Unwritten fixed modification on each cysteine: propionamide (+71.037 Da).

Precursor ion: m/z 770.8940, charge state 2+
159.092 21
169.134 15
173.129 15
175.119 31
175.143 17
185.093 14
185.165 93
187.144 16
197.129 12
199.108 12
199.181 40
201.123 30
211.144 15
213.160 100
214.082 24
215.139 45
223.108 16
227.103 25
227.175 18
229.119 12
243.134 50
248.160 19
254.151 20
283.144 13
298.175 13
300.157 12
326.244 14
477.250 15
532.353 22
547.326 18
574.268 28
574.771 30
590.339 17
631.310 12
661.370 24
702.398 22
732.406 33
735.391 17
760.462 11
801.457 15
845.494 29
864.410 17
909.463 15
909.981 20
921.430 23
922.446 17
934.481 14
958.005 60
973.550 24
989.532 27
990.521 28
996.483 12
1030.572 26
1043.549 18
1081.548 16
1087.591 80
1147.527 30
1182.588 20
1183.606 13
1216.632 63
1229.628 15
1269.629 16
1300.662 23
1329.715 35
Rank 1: ASLSTFQQMWITK
Certainty: 0.90
Theoretical neutral mass: 1539.7755 Da
Precursor error: -1.4 ppm
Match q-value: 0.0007
Source protein: Actin, alpha skeletal muscle (Acta1, P68134)
Protein positions: 349-361
Specificity: one end was not made by the enzyme
Peak annotations: 248.160 y2 +TK; 547.326 y4 +WI; 934.481 y7 +QQM; 1081.548 y8 +F; 1182.588 y9 +T; 1269.629 y10 +S; 254.151 b3-H2O; 159.092 imm W

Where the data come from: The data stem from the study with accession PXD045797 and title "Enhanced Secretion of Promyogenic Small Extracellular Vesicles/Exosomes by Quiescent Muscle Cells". Taxon: Mus musculus. The sample: strain: C2C12A2 myoblast subclone; material: small extracellular vesicles (exosomes) from culture supernatant; extract: ultracentrifugation exosome pellet, SDS-PAGE in-gel trypsin digest. Peptides were generated by digestion with trypsin. MS instrument: Orbitrap Exploris 240 | fragmentation: HCD.